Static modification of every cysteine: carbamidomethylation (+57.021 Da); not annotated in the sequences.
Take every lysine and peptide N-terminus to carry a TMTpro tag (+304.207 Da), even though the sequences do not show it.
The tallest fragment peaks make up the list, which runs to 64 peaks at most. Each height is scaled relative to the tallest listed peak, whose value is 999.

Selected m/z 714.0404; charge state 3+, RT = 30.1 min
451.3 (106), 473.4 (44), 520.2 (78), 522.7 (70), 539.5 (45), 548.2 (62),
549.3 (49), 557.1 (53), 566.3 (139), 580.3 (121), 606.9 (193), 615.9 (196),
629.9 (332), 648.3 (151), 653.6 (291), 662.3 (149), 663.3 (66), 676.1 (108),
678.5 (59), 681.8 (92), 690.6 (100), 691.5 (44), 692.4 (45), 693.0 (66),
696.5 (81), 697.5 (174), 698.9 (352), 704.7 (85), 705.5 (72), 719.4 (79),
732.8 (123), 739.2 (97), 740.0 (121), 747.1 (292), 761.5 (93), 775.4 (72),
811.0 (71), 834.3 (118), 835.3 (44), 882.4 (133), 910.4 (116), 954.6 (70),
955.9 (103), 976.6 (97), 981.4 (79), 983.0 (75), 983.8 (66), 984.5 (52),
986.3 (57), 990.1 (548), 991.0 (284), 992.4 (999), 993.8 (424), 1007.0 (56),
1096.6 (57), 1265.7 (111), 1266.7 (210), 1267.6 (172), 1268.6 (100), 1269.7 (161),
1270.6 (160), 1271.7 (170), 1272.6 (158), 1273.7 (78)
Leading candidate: VRPASSAAS[Formyl]VYAGAGGSGSR
Certainty: 0.80
Close rivals: other, probability 0.20
Observed mass: 2139.099 Da
Peak identities:
451.3 (106) ?, 473.4 (44) ?, 520.2 (78) y6, 522.7 (70) ?, 539.5 (45) ?, 548.2 (62) ?,
549.3 (49) ?, 557.1 (53) ?, 566.3 (139) ?, 580.3 (121) b9^2, 606.9 (193) ?, 615.9 (196) ?,
629.9 (332) b10^2, 648.3 (151) y8, 653.6 (291) ?, 662.3 (149) ?, 663.3 (66) ?, 676.1 (108) ?,
678.5 (59) ?, 681.8 (92) ?, 690.6 (100) ?, 691.5 (44) ?, 692.4 (45) ?, 693.0 (66) ?,
696.5 (81) ?, 697.5 (174) ?, 698.9 (352) ?, 704.7 (85) ?, 705.5 (72) ?, 719.4 (79) y9,
732.8 (123) ?, 739.2 (97) ?, 740.0 (121) ?, 747.1 (292) b12^2, 761.5 (93) ?, 775.4 (72) b13^2,
811.0 (71) b14^2, 834.3 (118) ?, 835.3 (44) ?, 882.4 (133) y10, 910.4 (116) ?, 954.6 (70) ?,
955.9 (103) ?, 976.6 (97) ?, 981.4 (79) y11, 983.0 (75) ?, 983.8 (66) ?, 984.5 (52) ?,
986.3 (57) ?, 990.1 (548) ?, 991.0 (284) ?, 992.4 (999) ?, 993.8 (424) ?, 1007.0 (56) ?,
1096.6 (57) y12, 1265.7 (111) ?, 1266.7 (210) ?, 1267.6 (172) ?, 1268.6 (100) ?, 1269.7 (161) ?,
1270.6 (160) ?, 1271.7 (170) ?, 1272.6 (158) ?, 1273.7 (78) ?

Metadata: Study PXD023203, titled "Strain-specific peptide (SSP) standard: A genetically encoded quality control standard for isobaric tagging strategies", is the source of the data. This one is from Mus musculus. Conditions of this sample: material: liver; mixed channels: liver from 8 mouse strains (129S1/SvImJ, A/J, C57BL/6J, CAST/EiJ, NOD/ShiLtJ, NZO/HlLtJ, PWK/PhJ, WSB/EiJ). Enzyme used for proteolysis: trypsin. Fragmentation: CID; instrument: Orbitrap Eclipse. Fragment masses are of low resolution, good to about 0.5 m/z.